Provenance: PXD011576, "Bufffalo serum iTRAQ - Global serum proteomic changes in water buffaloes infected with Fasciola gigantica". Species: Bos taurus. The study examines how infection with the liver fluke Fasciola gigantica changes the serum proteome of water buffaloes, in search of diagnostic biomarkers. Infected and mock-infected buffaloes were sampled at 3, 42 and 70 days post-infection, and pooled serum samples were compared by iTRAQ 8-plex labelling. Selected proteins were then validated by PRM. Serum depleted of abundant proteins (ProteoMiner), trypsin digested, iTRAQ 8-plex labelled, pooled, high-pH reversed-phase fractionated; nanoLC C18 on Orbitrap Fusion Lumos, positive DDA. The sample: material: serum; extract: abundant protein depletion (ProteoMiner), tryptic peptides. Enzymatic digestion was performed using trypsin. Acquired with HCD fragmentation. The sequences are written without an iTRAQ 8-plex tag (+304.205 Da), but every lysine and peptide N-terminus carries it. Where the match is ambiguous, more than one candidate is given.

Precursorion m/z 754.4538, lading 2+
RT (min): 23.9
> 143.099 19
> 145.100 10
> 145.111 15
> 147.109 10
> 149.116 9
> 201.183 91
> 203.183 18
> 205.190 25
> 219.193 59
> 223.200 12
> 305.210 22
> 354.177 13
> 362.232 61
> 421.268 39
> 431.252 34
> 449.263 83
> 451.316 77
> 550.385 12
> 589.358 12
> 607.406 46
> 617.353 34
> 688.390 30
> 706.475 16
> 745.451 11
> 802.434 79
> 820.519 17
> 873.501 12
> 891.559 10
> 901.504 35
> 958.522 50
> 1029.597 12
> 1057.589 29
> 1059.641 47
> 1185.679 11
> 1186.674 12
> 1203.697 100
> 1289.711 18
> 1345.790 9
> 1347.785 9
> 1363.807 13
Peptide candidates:
1. GSPAANVGVK [near certain]
Molecular formula: C52[13C]14H114N18[15N]2O19
Calculated monoisotopic mass: 1506.8980 Da
Cleavages seen: 8 of 9
Protein match: Transthyretin (TTR, O46375)
Taxon: Bos taurus
Observed mass: 1506.893 Da
Residues whose order the peaks leave open: P3-A4
Labelled peaks: 451.316 is y1; 550.385 is y2; 607.406 is y3; 706.475 is y4; 820.519 is y5; 891.559 is y6; 1059.641 is y8; 362.232 is b1; 449.263 is b2; 617.353 is b4; 688.390 is b5; 802.434 is b6; 901.504 is b7; 958.522 is b8; 1057.589 is b9; 431.252 is b2-H2O; 421.268 is a2; 589.358 is a4; 873.501 is a7; 1029.597 is a9; 745.451 is parent-H2O(2+); 354.177 is internal PAAN; 305.210 is whole tag